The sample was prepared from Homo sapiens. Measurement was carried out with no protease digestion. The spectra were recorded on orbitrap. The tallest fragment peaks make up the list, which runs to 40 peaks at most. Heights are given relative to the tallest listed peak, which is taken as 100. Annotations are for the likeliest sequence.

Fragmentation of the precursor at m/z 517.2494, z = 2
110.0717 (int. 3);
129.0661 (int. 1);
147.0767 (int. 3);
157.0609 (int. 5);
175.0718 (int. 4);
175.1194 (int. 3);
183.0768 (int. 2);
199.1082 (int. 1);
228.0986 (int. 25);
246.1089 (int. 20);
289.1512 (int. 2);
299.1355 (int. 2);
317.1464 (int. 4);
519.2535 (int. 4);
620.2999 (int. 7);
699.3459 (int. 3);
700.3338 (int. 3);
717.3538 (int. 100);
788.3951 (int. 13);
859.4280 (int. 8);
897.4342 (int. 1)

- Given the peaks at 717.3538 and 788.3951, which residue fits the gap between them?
  Gap of 71.0413 observed, consistent with residue mass 71.0371 for alanine (A).

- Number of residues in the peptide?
  A total of 10 residues.

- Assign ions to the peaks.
  y1 (175.12); y4 (519.25); y5 (620.30); y6 (717.35); y7 (788.40); y8 (859.43); b2 (175.07); b3 (246.11); b4 (317.15); y6-H2O (699.35); y6-NH3 (700.33); b2-H2O (157.06); b3-H2O (228.10); b4-H2O (299.14); a2 (147.08); a4 (289.15); internal-PT (199.11)

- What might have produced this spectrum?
  SSAAPTSQER
Posterior probability: 0.99